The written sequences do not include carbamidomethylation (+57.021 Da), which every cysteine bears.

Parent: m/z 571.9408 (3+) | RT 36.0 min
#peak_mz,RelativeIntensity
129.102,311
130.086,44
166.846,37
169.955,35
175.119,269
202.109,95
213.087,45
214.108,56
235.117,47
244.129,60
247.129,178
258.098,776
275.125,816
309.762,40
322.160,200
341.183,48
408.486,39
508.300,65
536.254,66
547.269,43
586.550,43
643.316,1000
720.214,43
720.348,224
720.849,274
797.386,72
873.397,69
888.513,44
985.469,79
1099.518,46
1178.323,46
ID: HHPDKNLNDPNAADR (90%)
PTMs: none
Molecular formula: C70H108N26O25
Precursor mass error: +1.6 ppm
Matched intensity: 64%
Backbone bonds with an ion: 5 of 14
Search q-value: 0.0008
From protein: J domain-containing protein (TRIADDRAFT_19620, B3RLQ1)
Observed mass: 1712.801 Da
Order taken from the database: P3-K5, L7-D9, P10-D14
Assignments: y_1 +R at 175.119, y_6 at 643.316, y_6^2 at 322.160, y_9 +LND at 985.469, y_10 +N at 1099.518, y_13^2 +PDK at 720.348, b_2 +HH at 275.125, b_9^2 at 536.254, a_2 at 247.129, internal PD at 213.087, internal HP at 235.117, internal DK at 244.129, internal PDK at 341.183, y_13^2 iso1 at 720.849

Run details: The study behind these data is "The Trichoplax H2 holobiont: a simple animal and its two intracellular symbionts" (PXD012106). The sample under study is from Trichoplax sp. H2. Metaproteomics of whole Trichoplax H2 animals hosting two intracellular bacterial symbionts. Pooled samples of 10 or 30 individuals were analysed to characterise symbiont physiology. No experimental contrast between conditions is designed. Protein digestion was performed with trypsin. For these measurements the instrument was Q Exactive and fragmentation was done by HCD.